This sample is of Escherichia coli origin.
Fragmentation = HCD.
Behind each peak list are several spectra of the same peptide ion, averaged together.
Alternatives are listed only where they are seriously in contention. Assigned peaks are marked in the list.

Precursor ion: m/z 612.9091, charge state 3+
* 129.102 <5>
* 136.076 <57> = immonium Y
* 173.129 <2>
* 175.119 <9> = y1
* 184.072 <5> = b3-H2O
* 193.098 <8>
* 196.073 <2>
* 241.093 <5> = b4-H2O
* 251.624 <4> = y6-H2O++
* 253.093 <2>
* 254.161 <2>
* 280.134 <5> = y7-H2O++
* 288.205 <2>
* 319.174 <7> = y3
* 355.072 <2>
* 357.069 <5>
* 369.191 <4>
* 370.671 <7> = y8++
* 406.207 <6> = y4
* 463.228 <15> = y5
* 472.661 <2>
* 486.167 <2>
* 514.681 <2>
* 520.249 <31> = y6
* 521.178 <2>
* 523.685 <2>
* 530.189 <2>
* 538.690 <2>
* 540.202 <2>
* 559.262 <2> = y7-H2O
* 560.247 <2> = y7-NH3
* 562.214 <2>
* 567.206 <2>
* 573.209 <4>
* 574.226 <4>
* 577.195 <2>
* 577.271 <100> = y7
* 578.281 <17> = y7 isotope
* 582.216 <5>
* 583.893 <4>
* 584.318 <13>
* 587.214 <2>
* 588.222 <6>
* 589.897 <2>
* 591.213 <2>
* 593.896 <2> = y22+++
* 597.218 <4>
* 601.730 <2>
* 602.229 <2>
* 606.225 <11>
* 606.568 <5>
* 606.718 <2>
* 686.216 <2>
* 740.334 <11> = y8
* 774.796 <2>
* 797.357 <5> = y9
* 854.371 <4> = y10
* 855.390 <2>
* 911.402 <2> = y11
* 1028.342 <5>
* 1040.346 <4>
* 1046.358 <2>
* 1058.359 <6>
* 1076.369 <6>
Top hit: GGSGGSY(no2)GGGGSGGGYGGGSGSR (90%)
Modifications: nitration on Y7 | Chemical formula: C69H101N27O33 | Bonds covered: 11 of 22 | Residues whose order the peaks leave open: G2-S12, G21-S22